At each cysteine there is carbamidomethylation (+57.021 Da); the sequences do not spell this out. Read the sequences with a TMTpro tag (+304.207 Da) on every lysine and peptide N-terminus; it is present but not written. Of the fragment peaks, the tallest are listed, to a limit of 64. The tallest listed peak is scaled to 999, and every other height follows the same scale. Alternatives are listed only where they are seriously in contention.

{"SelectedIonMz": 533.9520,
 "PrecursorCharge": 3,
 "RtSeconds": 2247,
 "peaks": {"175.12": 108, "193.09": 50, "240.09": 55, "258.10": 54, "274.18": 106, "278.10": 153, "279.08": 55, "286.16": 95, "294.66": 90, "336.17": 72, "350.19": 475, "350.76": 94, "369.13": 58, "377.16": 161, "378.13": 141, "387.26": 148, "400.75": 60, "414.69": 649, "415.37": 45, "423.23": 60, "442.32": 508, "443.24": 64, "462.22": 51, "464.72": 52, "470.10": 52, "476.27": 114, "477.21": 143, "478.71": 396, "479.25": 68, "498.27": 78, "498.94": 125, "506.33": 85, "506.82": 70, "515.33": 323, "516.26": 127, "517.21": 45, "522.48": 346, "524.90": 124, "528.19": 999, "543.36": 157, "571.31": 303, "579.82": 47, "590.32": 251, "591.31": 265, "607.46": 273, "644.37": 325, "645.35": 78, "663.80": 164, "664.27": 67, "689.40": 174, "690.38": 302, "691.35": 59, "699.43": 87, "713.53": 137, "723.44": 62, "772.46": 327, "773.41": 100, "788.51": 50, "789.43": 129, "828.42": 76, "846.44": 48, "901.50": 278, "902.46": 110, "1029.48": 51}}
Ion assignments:
y(1)	175.12
y(2)	274.18
b(2)^2	286.16
b(3)^2	350.19
y(3)	387.26
b(4)^2	414.69
b(1)	442.32
b(1) iso1	443.24
b(5)^2	478.71
y(4)-NH3	498.27
y(8)-H2O^2	506.33
y(4)	515.33
y(4) iso1	516.26
parent-H2O^3	528.19
a(2) or b(6)^2	543.36
b(2)	571.31
y(9)^2	579.82
b(7)^2	607.46
y(5)	644.37
y(5) iso1	645.35
b(8)^2	663.80
b(3)	699.43
b(9)^2	713.53
y(6)	772.46
y(6) iso1	773.41
b(4)	828.42
y(7)	901.50
y(7) iso1	902.46
y(8)	1029.48
Ranked matches:
1. HEQEQEQLVR (firm, 99%)
Modified residues: only the fixed ones
Molecular formula: C61[13C]7H111N19[15N]2O23
Theoretical neutral mass: 1598.8337 Da
Error: +0.3 ppm
Intensity explained: 64%
Backbone bonds with an ion: 9 of 9
From protein: Multifunctional 2-oxoglutarate metabolism enzyme (KY5_5413c, A0A291QFE9)
Location: 1247-1256
Protein's organism: Streptomyces formicae
Precursor neutral mass: 1598.834 Da
Order not fixed by the main ion series: none

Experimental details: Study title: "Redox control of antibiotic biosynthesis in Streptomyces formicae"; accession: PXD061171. The sample under study is from Streptomyces formicae. Conditions of this sample: material: whole-cell biomass; medium: SFM agar; time: 5 days growth. Protein digestion was performed with trypsin. Acquisition: CID on Orbitrap Eclipse. Expect fragment mass errors of up to 0.5 m/z.